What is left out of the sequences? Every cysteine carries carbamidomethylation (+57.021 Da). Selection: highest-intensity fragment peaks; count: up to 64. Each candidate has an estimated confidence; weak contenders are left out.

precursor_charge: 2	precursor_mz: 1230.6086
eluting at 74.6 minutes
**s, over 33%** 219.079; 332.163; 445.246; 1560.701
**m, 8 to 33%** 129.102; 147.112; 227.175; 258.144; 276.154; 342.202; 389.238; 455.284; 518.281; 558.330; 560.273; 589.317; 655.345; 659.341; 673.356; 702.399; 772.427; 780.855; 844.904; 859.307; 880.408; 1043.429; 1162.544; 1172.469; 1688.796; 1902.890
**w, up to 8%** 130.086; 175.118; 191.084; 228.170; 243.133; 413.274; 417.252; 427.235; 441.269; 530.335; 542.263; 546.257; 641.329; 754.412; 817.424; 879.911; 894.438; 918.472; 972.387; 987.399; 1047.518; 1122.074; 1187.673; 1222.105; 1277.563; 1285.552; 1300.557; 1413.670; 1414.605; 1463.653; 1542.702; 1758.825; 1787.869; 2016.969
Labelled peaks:
129.102  y1-H2O
130.086  y1-NH3
147.112  y1
191.084  a2
219.079  b2
227.175  int II
228.170  int VK
243.133  int EI
258.144  y2-H2O
276.154  y2
332.163  b3
342.202  int ILD
389.238  y3
417.252  a4
427.235  b4-H2O
441.269  int ILDV
445.246  b4
455.284  int IILD
518.281  y4
530.335  a5
558.330  b5
589.317  y5
641.329  b11-NH3²⁺
655.345  b6-H2O
673.356  b6
702.399  y6
754.412  b7-H2O
772.427  b7
780.855  y13²⁺
817.424  y7
844.904  y14²⁺
879.911  b15²⁺
880.408  b15²⁺ M+1
894.438  y15²⁺
918.472  y8
1047.518  y9
1162.544  y10
1222.105  parent-NH3²⁺
1277.563  y11
1463.653  y12
1542.702  y13-H2O
1560.701  y13
1688.796  y14
1758.825  b15
1787.869  y15
1902.890  y16
Suggested sequence: SMIILDVKPWDDETDLAEIEK 99%
Mods: none
Mass error: -4.7 ppm
Bonds covered: 19 of 20
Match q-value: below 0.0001
Source protein: Elongation factor 1-beta (LOC116294457, A0A6P8HZ19)
Residues the ladder does not order: S1-M2

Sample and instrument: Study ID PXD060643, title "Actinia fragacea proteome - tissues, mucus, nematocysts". This sample is of Actinia fragacea origin. Recorded for this sample: material: nematocysts; extract: SDT buffer protein extract, trypsin digest. Proteins were proteolysed with trypsin. Measurements were performed with Q Exactive HF as the instrument.